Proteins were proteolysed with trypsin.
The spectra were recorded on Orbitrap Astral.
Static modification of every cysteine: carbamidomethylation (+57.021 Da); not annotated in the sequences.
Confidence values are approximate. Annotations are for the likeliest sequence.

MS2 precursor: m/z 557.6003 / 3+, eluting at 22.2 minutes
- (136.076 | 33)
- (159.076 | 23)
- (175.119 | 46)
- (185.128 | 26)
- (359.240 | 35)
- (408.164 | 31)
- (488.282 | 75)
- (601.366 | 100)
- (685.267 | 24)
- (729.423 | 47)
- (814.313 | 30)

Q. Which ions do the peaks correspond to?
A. 175.119 y1+ +R; 359.240 y3+ +AL; 488.282 y4+ +E; 601.366 y5+ +L; 729.423 y6+ +Q; 685.267 b6+; 814.313 b7+ +E; 185.128 internal-AL

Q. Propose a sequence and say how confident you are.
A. VPEDDEEQQLEALR, very strong

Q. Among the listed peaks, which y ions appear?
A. y1, y3, y4, y5 and y6.

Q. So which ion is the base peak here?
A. That's y5+ at m/z 601.366, in other words the last 5 residues (LEALR), charge 1+.

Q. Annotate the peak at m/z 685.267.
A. m/z 685.267 is b6+: the first 6 residues (VPEDDE), charge 1+.